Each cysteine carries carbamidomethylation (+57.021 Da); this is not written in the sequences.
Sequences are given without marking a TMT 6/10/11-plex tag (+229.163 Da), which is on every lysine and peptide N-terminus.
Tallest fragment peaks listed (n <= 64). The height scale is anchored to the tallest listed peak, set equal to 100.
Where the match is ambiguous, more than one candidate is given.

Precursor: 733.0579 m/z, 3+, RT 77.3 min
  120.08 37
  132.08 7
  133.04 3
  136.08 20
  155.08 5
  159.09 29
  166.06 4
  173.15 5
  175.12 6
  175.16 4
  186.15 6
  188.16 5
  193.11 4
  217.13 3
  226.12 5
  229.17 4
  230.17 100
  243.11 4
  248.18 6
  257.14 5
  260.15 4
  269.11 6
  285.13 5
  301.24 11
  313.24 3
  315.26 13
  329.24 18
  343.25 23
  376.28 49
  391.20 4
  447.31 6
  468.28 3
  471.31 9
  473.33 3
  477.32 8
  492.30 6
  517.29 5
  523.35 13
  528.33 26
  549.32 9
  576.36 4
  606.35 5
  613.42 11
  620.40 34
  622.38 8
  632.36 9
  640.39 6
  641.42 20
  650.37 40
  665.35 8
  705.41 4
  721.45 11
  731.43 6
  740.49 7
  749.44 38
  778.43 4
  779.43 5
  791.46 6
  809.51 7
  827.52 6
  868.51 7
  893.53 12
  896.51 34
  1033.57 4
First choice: VYGTVFHMNQGNPFK
ID confidence: 0.99
Competing matches: none found
Calculated monoisotopic mass: 2196.1556 Da
Precursor error: -1.7 ppm
Backbone bonds with an ion: 11 of 14
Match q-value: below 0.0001
Source protein: Glycine N-acyltransferase-like protein (Gm4952, Q5FW57)
Protein's organism: Mus musculus
Neutral mass: 2196.152 Da
Assignments:
120.08 → imm F
136.08 → imm Y
230.17 → whole tag
243.11 → int(NQ)
257.14 → int(FH-CO)
269.11 → int(HM)
285.13 → int(FH)
301.24 → a1
329.24 → b1
376.28 → y1
492.30 → b2
517.29 → b7^2
523.35 → y2
549.32 → b3
620.40 → y3
622.38 → a4
632.36 → b4-H2O
650.37 → b4
721.45 → a5
731.43 → b5-H2O
749.44 → b5
791.46 → y5
868.51 → a6
896.51 → b6
1033.57 → b7

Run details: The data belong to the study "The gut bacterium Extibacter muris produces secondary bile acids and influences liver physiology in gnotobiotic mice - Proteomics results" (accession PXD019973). Taxon: Mus musculus. Conditions of this sample: material: liver. Enzyme used for proteolysis: trypsin. Instrument for these spectra: Q Exactive HF.